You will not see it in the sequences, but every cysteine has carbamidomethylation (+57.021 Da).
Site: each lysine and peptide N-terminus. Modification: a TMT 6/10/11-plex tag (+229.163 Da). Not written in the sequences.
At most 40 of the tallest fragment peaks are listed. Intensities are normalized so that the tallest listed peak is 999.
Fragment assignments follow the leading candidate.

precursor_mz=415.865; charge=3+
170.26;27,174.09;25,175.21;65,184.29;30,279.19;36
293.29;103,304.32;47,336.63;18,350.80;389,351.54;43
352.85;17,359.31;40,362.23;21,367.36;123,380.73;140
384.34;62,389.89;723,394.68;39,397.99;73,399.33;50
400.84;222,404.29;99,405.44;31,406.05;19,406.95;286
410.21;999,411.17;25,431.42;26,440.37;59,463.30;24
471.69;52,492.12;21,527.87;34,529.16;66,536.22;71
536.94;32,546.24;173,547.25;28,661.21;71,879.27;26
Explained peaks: 175.21 [y1 +R], 304.32 [y2 +E], 546.24 [y4 +QN], 440.37 [y6 2+ +W(diox)D], 367.36 [b1 +H], 184.29 [b1 2+], 293.29 [b2 2+ +W(diox)], 350.80 [b3 2+ +D], 536.22 [b6 2+ +QNE], 410.21 [p-H2O 3+], 547.25 [y4 isotope]
Candidates:
1) HW(diox)DQNER 0.90
Chemical formula: C49[13C]4H77N16[15N]O18
Calculated mass: 1244.5737 Da
Bond coverage: 5 of 6
Source protein: Amino acid transporter heavy chain SLC3A2 (Slc3a2, P10852)
Position in protein: 449-455
Taxon: Mus musculus
Neutral mass: 1244.573 Da
Residues whose order the peaks leave open: Q4-N5

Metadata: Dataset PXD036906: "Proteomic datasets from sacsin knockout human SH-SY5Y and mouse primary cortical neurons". Species of origin: Mus musculus. Enzyme used for proteolysis: trypsin. Note that fragmentation was by CID. The fragment scans are low resolution (about ±0.5 m/z).